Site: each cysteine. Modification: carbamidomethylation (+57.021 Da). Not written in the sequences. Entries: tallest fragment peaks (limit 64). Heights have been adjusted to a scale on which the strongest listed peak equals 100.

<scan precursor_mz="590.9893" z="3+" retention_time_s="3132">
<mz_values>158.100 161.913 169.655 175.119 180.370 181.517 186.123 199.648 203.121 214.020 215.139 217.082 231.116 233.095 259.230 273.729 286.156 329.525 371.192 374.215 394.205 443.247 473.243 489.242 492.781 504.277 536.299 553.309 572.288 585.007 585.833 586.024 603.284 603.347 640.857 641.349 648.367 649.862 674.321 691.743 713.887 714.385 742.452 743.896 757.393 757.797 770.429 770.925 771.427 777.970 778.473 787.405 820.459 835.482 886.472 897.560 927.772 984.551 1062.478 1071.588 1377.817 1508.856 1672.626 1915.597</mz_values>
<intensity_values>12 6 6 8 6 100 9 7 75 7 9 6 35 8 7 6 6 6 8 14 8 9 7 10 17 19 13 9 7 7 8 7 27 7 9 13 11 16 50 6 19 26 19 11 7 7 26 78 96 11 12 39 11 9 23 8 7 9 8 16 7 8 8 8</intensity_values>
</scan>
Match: MVLEQVGKVLANDAAGR 0.99
Modified residues: none; Monoisotopic mass: 1769.9458 Da; Error: +0.2 ppm; Measured neutral mass: 1769.946 Da; Order taken from the database: A14-G16
Ions assigned:
y1	175.119
int. GK	186.123
a2	203.121
b2	231.116
int. LEQ	371.192
y4	374.215
y8 2+	394.205
b8 2+	443.247
b4	473.243
y5	489.242
b9 2+	492.781
y11 2+	536.299
y12 2+	585.833
y6	603.284
y13-H2O 2+	640.857
y13-NH3 2+	641.349
y13 2+	649.862
y7	674.321
y14 2+	714.385
b7	757.393
y15 2+	770.925
y15 2+ iso1	771.427
y8	787.405
y16 2+	820.459
y9	886.472
b9	984.551
y11	1071.588

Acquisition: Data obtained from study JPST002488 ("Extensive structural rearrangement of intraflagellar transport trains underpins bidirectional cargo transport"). The sample material stems from Chlamydomonas reinhardtii. Experimental condition: strain: CC-4422 (dhc1b-3, mt+); genotype: dhc1b-3 temperature-sensitive dynein-2 heavy chain mutant; material: cilia; treatment: 34 °C for 10 hours, in situ DSSO cross-linking; medium: Tris-acetate-phosphate (TAP); extract: DSSO cross-linked peptides, size exclusion chromatography fraction; fraction: SEC C4. Enzymatic digestion was performed using trypsin. Measurements were performed with Orbitrap Eclipse as the instrument.